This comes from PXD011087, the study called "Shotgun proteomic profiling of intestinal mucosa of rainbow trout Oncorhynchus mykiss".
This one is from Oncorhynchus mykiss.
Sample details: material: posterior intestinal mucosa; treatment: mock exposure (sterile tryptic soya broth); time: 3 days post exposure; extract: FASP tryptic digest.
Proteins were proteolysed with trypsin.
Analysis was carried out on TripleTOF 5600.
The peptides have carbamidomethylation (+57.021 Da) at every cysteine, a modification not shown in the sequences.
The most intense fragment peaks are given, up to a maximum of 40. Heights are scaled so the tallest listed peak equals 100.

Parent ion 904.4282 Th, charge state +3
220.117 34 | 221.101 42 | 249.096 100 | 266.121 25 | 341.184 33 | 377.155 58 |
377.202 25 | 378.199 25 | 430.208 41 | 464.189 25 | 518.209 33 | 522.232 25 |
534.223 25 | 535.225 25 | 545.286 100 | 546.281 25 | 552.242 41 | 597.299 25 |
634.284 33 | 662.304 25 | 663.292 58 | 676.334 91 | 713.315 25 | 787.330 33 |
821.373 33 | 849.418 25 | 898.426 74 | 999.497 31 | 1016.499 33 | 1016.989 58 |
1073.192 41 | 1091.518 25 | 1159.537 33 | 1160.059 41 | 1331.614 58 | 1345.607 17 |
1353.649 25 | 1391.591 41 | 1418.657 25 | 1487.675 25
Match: QHQSAQPAFNALSPDKEADMPATEK (confidence 0.90)
PTMs: none
Molecular formula: C115H179N33O41S
Theoretical neutral mass: 2710.2657 Da
Intensity explained: 55%
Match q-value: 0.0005
Observed mass: 2710.263 Da
Order not fixed by the main ion series: Q1-H2, S4-A5, P7-L12, P14-D19, P21-A22, T23-K25
Fragment ions:
249.096  b2-NH3
266.121  b2
377.155  b3-NH3
377.202  y3
430.208  int PAFN
464.189  b4-NH3
535.225  b5-NH3
545.286  y5
552.242  b5
662.304  b6-H2O
663.292  b6-NH3
676.334  y6
898.426  precursor-H2O³⁺
1016.499  y19²⁺
1091.518  b10-H2O
1159.537  y22²⁺
1331.614  y12
1418.657  y13